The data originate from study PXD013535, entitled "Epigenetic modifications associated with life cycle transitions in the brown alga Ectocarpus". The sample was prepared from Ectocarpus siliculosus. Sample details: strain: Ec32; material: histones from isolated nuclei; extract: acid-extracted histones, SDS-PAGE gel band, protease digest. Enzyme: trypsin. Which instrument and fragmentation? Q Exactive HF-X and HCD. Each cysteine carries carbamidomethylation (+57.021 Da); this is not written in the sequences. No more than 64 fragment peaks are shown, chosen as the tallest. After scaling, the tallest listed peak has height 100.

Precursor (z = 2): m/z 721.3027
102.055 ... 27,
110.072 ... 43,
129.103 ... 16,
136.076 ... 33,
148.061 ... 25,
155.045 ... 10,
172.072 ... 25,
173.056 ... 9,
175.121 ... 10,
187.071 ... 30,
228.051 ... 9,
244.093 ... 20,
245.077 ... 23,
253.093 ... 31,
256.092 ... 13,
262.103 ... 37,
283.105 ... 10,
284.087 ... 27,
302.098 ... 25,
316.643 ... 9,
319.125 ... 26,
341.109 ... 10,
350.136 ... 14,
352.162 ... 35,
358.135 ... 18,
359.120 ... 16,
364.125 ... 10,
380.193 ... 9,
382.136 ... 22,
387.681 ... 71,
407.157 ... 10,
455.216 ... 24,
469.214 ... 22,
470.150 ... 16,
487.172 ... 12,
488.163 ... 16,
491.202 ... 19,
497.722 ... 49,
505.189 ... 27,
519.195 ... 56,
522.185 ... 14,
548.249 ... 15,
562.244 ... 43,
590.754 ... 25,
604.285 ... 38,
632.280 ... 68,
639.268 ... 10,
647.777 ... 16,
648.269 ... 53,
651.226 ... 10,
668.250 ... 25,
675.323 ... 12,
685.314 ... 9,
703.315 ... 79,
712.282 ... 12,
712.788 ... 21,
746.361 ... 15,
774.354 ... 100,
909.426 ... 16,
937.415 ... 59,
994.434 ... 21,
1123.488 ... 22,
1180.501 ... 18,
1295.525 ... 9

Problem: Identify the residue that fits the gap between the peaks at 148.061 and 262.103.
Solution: With a residue mass of 114.043, asparagine (N) matches the gap of 114.042.

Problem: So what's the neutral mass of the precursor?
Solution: 1440.591 Da = 2 × (m/z − 1.00728).

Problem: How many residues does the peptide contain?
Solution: Length: 13 residues.

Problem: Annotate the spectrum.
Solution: y1 148.061; y2 262.103; y3 319.125; y5 505.189; y6 668.250; b2 253.093; b3 382.136; b4 519.195; b5 632.280; b6 703.315; b6^2+ 352.162; b7 774.354; b7^2+ 387.681; b8 937.415; b8^2+ 469.214; b9 994.434; b9^2+ 497.722; b10 1123.488; b10^2+ 562.244; b11 1180.501; b11^2+ 590.754; b12^2+ 647.777; y2-H2O 244.093; y2-NH3 245.077; y3-NH3 302.098; y5-NH3 488.163; y6-NH3 651.226; b3-H2O 364.125; b12-NH3^2+ 639.268; a4 491.202; a5 604.285; a6 675.323; a7 746.361; a8 909.426; precursor-NH3^2+ 712.788; internal GN 172.072; internal GE 187.071; internal YGE 350.136; internal GEGN 358.135; internal EHI 380.193; internal YGEG 407.157; immonium E 102.055; immonium H 110.072; immonium Y 136.076

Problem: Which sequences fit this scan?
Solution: HDEHIAAYGEGNE
Estimated confidence: near certain
Not ruled out: none found

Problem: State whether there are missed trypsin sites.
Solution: None.

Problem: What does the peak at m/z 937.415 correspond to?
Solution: m/z 937.415 is assigned as b8, that is, the first 8 residues (HDEHIAAY), charge 1+.